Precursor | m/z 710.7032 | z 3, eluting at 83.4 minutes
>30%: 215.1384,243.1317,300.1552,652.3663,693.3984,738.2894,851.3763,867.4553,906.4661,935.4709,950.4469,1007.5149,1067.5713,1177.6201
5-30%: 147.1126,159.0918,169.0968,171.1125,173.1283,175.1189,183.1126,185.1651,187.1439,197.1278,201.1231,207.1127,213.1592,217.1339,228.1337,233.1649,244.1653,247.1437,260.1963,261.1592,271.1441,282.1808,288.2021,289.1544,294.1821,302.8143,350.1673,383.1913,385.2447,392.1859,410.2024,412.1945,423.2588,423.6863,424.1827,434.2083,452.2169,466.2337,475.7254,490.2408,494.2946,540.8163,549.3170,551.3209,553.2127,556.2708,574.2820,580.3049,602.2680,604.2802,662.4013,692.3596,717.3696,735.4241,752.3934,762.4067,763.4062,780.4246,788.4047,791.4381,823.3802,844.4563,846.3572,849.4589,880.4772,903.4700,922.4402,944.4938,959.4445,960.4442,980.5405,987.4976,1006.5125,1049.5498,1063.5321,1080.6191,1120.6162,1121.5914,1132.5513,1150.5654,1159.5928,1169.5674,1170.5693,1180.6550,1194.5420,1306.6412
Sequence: NDWHGGAIVLSLSQTGSLFK
Posterior probability: 99%
Modified residues: none | Precursor mass error: -1.3 ppm | Matched intensity: 32% | Backbone bonds with an ion: 13 of 19 | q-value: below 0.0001 | Measured neutral mass: 2129.088 Da
Matched peaks: y1 147.11, y2 294.18, y4 494.29, y5 551.32, y6 652.37, y7 780.42, y8 867.46, y9 980.54, y10 1067.57, y11 1180.66, b4 553.21, b7 738.29, b8 851.38, b9 950.45, b9(2+) 475.73, b10 1063.53, b11 1150.57, y7-H2O 762.41, y7-NH3 763.41, y10-H2O 1049.55, b11-H2O 1132.55, a8 823.38, imm W 159.09
Looks chimeric with: MIHGYPM[Oxidation]IYAFALNWER, 3+, precursor 710.01. Ions: y1 175.12, y3 490.24, y4 604.28, y5 717.37, y6 788.40, b7 846.36, y7 935.47, b8 959.44, y8 1006.51, y9 1169.57

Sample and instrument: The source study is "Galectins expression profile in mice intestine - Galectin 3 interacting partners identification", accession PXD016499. The specimen is from Mus musculus. The study asks whether glycolipid- and galectin-driven (GL-Lect) endocytosis operates in mouse intestinal enterocytes. Galectins in jejunum enterocyte lysates were enriched with lactose beads and identified by MS. His-tagged galectin-3 bound to jejunum (versus PBS alone) was pulled down with Ni-NTA to identify its binding partners. Recorded for this sample: strain: C57BL/6; material: jejunum enterocytes. The proteins underwent trypsin digestion. Fragmentation = HCD.